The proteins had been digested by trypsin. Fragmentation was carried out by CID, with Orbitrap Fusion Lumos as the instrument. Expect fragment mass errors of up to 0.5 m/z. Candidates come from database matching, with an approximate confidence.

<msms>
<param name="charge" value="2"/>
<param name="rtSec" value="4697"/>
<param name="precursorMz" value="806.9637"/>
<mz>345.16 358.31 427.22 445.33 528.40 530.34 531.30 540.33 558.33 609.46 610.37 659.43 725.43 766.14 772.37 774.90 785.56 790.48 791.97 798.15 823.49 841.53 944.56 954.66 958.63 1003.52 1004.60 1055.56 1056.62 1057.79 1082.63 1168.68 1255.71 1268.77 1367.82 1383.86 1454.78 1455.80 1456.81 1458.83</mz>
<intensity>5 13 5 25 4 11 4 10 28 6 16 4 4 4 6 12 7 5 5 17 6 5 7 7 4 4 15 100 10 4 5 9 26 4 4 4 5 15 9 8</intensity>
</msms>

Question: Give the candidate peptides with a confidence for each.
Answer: [TMT6plex]-QSIPSVLQGEVAR [confident, 99%]

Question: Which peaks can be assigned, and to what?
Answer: y3 345.16, b1 358.31, b2-H2O 427.22, b2 445.33, y10++ 528.40, a3 530.34, y5 531.30, b3-H2O 540.33, b3 558.33, y6 659.43, b5-NH3 725.43, y7 772.37, precursor-H2O++ 798.15, b6-H2O 823.49, b6 841.53, b7 954.66, y9 958.63, y10 1055.56, y10 iso1 1056.62, b8 1082.63, y11 1168.68, y12 1255.71, b10 1268.77, b11 1367.82

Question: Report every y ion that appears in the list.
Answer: y3, y5, y6, y7, y9, y10, y11 and y12.

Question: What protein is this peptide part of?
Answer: Mediator of RNA polymerase II transcription subunit 15 (MED15, Q96RN5), residues 672 to 684.

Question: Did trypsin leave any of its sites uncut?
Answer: No missed sites.

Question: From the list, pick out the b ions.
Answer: b1, b2, b3, b6, b7, b8, b10 and b11.